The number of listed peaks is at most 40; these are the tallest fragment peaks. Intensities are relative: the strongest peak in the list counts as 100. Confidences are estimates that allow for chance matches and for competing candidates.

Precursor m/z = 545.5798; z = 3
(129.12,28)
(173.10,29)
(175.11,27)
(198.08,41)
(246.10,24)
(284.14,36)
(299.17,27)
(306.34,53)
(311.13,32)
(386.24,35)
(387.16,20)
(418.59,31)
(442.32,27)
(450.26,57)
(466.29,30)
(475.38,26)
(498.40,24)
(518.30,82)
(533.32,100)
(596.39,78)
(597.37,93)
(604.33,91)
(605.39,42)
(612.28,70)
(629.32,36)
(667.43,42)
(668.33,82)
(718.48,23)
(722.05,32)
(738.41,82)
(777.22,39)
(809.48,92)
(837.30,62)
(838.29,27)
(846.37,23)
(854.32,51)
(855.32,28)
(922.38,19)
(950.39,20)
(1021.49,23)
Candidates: {"DSPAHEVTGSGGAYMR": 0.90}
Modified residues: none
Elemental formula: C67H103N21O25S
Monoisotopic mass: 1633.7155 Da
Backbone bonds with an ion: 5 of 15
Neutral mass: 1633.718 Da
Order not fixed by the main ion series: D1-P3, A4-V7, G9-G11, G12-Y14, M15-R16
Ion assignments: y1 or a2 175.11, y5(2+) 299.17, y2 306.34, y9(2+) 450.26, y5 597.37, y13(2+) 668.33, b7-18 718.48, b15-18(2+) 722.05, b8 837.30, b8 M+1 838.29

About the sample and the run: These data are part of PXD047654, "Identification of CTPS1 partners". Sample: Homo sapiens. The sample: strain: HEK293T; material: cells; extract: GFP-Trap immunoprecipitate, on-bead tryptic digest. Digestion: trypsin. Spectra were recorded on Orbitrap Fusion using HCD fragmentation. Fragment tolerance: 0.5 m/z.